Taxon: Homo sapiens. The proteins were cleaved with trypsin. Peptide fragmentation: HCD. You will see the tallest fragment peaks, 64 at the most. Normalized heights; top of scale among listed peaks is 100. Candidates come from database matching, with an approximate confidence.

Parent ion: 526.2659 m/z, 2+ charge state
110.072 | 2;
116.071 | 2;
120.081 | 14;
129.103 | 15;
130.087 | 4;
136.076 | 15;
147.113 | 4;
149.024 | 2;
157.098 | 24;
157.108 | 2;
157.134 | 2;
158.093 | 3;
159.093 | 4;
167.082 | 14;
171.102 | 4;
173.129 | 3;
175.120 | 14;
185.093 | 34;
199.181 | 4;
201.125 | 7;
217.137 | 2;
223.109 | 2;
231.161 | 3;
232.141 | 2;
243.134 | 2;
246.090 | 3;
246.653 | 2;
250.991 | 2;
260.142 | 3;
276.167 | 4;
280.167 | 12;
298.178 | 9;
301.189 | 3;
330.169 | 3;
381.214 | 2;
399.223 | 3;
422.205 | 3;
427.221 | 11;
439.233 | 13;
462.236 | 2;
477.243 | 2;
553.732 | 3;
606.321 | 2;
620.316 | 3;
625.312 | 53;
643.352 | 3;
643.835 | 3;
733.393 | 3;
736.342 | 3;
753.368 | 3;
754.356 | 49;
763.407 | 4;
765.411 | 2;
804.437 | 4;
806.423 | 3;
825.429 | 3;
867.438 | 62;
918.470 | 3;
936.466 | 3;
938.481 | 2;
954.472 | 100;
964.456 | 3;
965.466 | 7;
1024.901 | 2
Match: PSLQ(+0.98)WYTR (confidence 0.99)
PTMs: deamidation on Q4; Molecular formula: C49H70N12O14; Theoretical neutral mass: 1050.5134 Da; Share of listed intensity explained: 77%; Backbone bonds with an ion: 7 of 7; Source protein: Lactosylceramide alpha-2,3-sialyltransferase (ST3GAL5, Q9UNP4); Location: 45-52; Observed mass: 1050.517 Da
Fragment ions:
Y immonium	136.08
a2+	157.10
y1-H2O+	157.11
y1-NH3+	158.09
W immonium	159.09
b2-H2O+	167.08
internal SL-CO	173.13
y1+	175.12
b2+	185.09
internal SL	201.13
internal LQ(+0.98)	243.13
y2+	276.17
b3-H2O+	280.17
b3+	298.18
internal SLQ(+0.98)	330.17
a4+	399.22
y3-NH3+	422.21
b4+	427.22
y3+	439.23
y4+	625.31
y5-H2O+	736.34
y5+	754.36
y6+	867.44
y7-H2O+	936.47
y7+	954.47